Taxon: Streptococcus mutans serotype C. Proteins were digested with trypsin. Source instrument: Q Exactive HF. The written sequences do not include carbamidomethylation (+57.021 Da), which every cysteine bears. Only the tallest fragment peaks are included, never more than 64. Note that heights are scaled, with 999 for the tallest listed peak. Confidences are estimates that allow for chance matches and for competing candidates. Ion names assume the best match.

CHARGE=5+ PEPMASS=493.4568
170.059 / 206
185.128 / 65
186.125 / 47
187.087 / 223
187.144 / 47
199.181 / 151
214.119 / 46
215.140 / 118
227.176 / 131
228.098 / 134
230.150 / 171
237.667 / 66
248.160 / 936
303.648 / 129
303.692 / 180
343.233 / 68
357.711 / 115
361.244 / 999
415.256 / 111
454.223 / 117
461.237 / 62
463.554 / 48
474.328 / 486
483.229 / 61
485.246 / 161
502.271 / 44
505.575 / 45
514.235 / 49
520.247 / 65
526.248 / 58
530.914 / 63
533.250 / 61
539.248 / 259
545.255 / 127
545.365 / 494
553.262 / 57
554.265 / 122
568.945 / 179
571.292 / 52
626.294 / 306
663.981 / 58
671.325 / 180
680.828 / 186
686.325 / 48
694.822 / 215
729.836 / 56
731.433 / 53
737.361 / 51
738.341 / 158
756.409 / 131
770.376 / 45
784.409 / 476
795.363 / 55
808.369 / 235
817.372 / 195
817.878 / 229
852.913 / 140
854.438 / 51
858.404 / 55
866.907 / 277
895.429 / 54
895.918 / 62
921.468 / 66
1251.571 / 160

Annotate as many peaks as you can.
248.160 = y2, 361.244 = y3, 474.328 = y4, 237.667 = y4 2+, 545.365 = y5, 214.119 = b2, 485.246 = b4, 671.325 = b5, 784.409 = b6, 921.468 = b7, 461.237 = b7 2+, 626.294 = b10 2+, 694.822 = b11 2+, 463.554 = b11 3+, 738.341 = b12 2+, 526.248 = b13 3+, 817.372 = b14 2+, 545.255 = b14 3+, 866.907 = b15 2+, 663.981 = b17 3+, 230.150 = y2-H2O, 343.233 = y3-H2O, 357.711 = y6-NH3 2+, 808.369 = b14-H2O 2+, 858.404 = b15-NH3 2+, 186.125 = a2, 756.409 = a6, 185.128 = internal AI, 187.144 = internal LT-CO, 199.181 = internal IL-CO, 215.140 = internal LT, 227.176 = internal IL, 817.878 = b14 2+ iso1

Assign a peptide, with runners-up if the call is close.
NVRDWIHTNDHSTGVWAILTK (almost certain, 99%)

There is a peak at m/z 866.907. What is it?
m/z 866.907: b15 2+, the first 15 residues (NVRDWIHTNDHSTGV), charge 2+.